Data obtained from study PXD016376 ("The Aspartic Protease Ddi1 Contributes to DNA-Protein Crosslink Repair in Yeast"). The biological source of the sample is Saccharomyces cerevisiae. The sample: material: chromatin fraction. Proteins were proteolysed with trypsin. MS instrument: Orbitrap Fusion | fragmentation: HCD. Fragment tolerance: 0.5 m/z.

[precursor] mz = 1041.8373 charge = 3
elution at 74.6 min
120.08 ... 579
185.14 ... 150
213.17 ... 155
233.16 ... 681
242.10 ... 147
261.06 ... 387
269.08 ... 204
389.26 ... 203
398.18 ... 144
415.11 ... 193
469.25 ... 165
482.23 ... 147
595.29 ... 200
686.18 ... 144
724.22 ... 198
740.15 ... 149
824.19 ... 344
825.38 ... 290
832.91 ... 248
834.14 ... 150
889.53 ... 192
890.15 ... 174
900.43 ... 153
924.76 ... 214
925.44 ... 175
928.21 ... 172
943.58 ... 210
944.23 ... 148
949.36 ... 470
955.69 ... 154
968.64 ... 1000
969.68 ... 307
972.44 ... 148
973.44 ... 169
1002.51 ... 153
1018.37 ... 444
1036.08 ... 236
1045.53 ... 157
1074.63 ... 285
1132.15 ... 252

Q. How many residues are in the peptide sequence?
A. 27 residues in total.

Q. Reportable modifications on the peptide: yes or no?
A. Yes - carbamidomethylation on C26.

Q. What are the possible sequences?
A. FLQGTQADDLVSAIQQNANHFTELFC[Carbamidomethyl]R [almost certain, 99%]

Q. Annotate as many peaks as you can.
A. 482.23 y3 | 595.29 y4 | 724.22 y5 | 972.44 y7 | 832.91 y13 2+ | 889.53 y14 2+ | 924.76 y15 2+ | 968.64 y16 2+ | 1018.37 y17 2+ | 1074.63 y18 2+ | 1132.15 y19 2+ | 261.06 b2 | 389.26 b3 | 233.16 a2 | 1036.08 precursor-H2O 3+ | 120.08 imm F

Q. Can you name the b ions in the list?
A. b2 and b3.

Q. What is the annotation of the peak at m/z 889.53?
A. Identity of m/z 889.53: y14 2+ - the last 14 residues (IQQNANHFTELFCR), charge 2+.

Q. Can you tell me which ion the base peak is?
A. m/z 968.64, ion y16 2+, the last 16 residues (SAIQQNANHFTELFCR), charge 2+.